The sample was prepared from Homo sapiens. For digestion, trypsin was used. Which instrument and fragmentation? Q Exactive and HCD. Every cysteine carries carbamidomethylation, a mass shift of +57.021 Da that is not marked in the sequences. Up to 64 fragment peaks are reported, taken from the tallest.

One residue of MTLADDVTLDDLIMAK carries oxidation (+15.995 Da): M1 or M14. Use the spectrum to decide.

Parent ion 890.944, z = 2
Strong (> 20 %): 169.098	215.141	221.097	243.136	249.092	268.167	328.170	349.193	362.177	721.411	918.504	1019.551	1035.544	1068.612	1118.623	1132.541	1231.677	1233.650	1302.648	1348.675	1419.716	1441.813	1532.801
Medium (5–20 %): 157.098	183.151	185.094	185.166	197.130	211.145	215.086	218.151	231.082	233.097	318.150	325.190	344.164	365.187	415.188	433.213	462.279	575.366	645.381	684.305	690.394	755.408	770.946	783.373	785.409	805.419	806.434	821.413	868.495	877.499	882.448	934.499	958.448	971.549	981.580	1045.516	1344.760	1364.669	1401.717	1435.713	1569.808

Ion(s) b(2) at 249.092, y(9) at 1019.551 and y(13) at 1419.716: match for M1, no match for M14. M1 is the modified position, so the peptide reads M[+15.9949]TLADDVTLDDLIMAK.

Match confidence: secure
Peaks accounted for: {"249.09": "b(2)", "1419.72": "y(13)", "1019.55": "y(9)", "1348.68": "y(12)", "362.18": "b(3)", "349.19": "y(3)", "1233.65": "y(11)", "221.10": "a(2)", "1532.80": "y(14)", "918.50": "y(8)", "215.14": "internal TL", "1118.62": "y(10)", "1401.72": "y(13)-H2O", "218.15": "y(2)", "805.42": "y(7)", "690.39": "y(6)", "344.16": "b(3)-H2O", "462.28": "y(4)", "575.37": "y(5)", "415.19": "internal LADD", "185.09": "b(2)-CH4SO", "197.13": "internal TL-H2O", "231.08": "b(2)-H2O", "433.21": "b(4)"}